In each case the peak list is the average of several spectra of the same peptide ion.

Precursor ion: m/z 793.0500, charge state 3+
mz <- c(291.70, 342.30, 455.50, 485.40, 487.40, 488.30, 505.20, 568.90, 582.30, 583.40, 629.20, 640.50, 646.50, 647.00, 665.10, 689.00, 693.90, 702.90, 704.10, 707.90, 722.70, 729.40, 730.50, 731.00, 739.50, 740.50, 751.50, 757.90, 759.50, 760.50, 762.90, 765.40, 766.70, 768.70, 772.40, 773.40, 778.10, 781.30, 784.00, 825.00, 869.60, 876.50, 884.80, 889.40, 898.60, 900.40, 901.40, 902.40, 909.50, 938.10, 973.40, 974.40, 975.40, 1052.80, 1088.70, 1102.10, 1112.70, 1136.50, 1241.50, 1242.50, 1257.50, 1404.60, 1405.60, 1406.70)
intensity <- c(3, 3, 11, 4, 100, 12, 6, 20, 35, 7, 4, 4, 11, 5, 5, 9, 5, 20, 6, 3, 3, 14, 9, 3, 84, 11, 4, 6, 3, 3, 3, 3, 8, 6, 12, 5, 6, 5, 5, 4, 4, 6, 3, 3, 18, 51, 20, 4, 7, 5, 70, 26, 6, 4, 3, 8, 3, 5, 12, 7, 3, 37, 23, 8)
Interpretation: FHLELFLPDEYPM[Oxidation]M[Oxidation]PPNVR
P(correct): 99%
PTMs: oxidation on M13 and oxidation on M14; Monoisotopic mass: 2376.1283 Da; Stretches of unproven order: F1-L7, P8-E10, P15-V18
Identified fragments: 291.70 y_5^2; 487.40 y_8^2; 568.90 y_9^2; 582.30 y_5; 583.40 y_5 13C; 702.90 b_11^2; 729.40 y_6; 730.50 y_6 13C; 739.50 y_12^2; 751.50 b_12^2; 825.00 b_13^2; 889.40 b_14-H2O^2; 898.60 b_14^2; 900.40 b_7; 901.40 b_7 13C; 973.40 y_8; 974.40 y_8 13C; 1102.10 b_18^2; 1136.50 y_9; 1241.50 b_10; 1242.50 b_10 13C; 1404.60 b_11; 1405.60 b_11 13C

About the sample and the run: Sample origin: Schizosaccharomyces pombe. Ions fragmented via CID. Fragment masses are of low resolution, good to about 0.5 m/z.